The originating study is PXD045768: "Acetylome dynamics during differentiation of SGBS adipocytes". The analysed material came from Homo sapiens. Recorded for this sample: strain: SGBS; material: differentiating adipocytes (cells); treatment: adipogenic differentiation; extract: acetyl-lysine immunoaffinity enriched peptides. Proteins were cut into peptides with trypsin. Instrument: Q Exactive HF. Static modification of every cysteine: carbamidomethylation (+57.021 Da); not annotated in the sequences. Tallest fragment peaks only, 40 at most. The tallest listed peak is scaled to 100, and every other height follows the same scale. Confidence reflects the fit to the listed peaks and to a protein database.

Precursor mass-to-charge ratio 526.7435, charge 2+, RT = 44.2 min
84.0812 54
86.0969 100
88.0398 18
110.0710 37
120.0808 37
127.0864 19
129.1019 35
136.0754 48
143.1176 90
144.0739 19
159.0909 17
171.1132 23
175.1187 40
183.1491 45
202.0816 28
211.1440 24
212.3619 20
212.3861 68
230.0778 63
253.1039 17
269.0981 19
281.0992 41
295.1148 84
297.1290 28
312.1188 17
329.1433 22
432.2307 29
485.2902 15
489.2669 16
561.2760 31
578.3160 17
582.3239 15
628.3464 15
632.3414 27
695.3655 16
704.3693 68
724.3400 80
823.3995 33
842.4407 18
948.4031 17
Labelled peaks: 175.12: y1 +R | 432.23: y3 +WA | 561.28: y4 +E | 724.34: y5 +Y | 823.40: y6 +V | 230.08: b2 +ND | 329.14: b3 +V | 312.12: b3-NH3 | 202.08: a2 | 88.04: imm. D | 136.08: imm. Y | 159.09: imm. W
Peptide: NDVYEWAR
Certainty: 99%
Formula: C47H65N13O15; Monoisotopic mass: 1051.4723 Da; Precursor mass error: +0.1 ppm; Share of listed intensity explained: 30%; Backbone bonds with an ion: 5 of 7; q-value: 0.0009; From protein: Stearoyl-CoA desaturase (SCD, O00767); Organism: Homo sapiens; Order taken from the database: N1-D2, W6-A7